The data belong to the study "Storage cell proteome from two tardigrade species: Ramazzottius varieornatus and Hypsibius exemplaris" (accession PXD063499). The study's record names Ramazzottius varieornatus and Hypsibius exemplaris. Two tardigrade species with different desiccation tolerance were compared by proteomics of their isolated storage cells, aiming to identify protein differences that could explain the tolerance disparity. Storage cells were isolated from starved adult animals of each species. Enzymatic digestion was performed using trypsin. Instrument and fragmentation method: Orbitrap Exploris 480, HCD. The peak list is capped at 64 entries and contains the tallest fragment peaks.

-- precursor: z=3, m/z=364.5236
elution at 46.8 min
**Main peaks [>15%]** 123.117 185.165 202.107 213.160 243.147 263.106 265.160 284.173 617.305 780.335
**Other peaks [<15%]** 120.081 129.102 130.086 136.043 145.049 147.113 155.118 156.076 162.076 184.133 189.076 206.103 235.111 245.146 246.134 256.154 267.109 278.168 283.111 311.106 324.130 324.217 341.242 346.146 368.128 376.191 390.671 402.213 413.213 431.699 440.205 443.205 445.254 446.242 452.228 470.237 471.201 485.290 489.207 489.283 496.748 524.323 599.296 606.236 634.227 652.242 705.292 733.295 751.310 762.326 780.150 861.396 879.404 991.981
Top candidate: VLVM(diox)FGEHK (probable)
Mass error: +0.8 ppm; Explained intensity: 53%; Bond coverage: 8 of 8; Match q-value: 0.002; Taxon: Ramazzottius varieornatus; Neutral mass: 1090.549 Da; Order not shown by the fragments: none
Ions assigned: 147.113: y1+ +K, 284.173: y2+ +H, 413.213: y3+ +E, 470.237: y4+ +G, 617.305: y5+ +F, 780.335: y6+ +M(diox), 390.671: y6++, 879.404: y7+ +V, 440.205: y7++, 496.748: y8++ +L, 213.160: b2+ +VL, 129.102: y1-H2O+, 130.086: y1-NH3+, 452.228: y4-H2O+, 599.296: y5-H2O+, 762.326: y6-H2O+, 861.396: y7-H2O+, 185.165: a2+, 235.111: int VM(diox)-CO, 263.106: int VM(diox), 267.109: int EH, 283.111: int M(diox)F-CO, 311.106: int M(diox)F, 324.130: int GEH, 368.128: int M(diox)FG, 376.191: int LVM(diox), 471.201: int FGEH, 120.081: immonium F